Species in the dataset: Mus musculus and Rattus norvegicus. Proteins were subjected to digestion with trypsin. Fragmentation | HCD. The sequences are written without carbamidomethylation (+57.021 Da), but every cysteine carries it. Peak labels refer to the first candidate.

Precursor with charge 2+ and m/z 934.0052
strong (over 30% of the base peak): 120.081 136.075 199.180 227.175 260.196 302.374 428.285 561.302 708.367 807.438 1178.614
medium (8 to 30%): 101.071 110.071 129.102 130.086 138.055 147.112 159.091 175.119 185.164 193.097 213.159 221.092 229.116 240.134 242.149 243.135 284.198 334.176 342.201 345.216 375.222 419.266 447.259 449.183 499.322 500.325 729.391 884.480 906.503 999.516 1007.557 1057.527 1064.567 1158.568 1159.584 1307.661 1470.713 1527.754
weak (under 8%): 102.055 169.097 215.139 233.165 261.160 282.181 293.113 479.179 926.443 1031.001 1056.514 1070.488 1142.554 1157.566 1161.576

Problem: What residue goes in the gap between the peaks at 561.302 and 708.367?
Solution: Gap 147.065: phenylalanine (F), residue mass 147.068.

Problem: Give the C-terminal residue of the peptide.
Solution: K, that is, lysine.

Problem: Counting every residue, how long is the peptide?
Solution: 16 residues.

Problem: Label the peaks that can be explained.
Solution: y1 147.112; y2 260.196; y3 375.222; y4 561.302; y5 708.367; y6 807.438; y7 906.503; y8 1007.557; y9 1064.567; y10 1178.614; y11 1307.661; y12 1470.713; y13 1527.754; b2 227.175; y1-H2O 129.102; y1-NH3 130.086; y10-NH3 1161.576; a2 199.180; internal-GY-CO 193.097; internal-GY 221.092; internal-DL 229.116; internal-LIG 284.198; internal-YE 293.113; internal-IGY 334.176; internal-LIGY 447.259; internal-FWD 449.183; immonium E 102.055; immonium F 120.081; immonium Y 136.075; immonium W 159.091

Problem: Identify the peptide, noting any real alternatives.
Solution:
- LLIGYENGTVVFWDLK (prob. 99%)
Likely interfering peptide: IVEFLQSFDEITAM(ox)TGDGVNDAPALK/3 at m/z 933.13, with b2 213.159; b3 342.201; y4 428.285; y5 499.322; y9 884.480; y10 999.516; y12 1157.566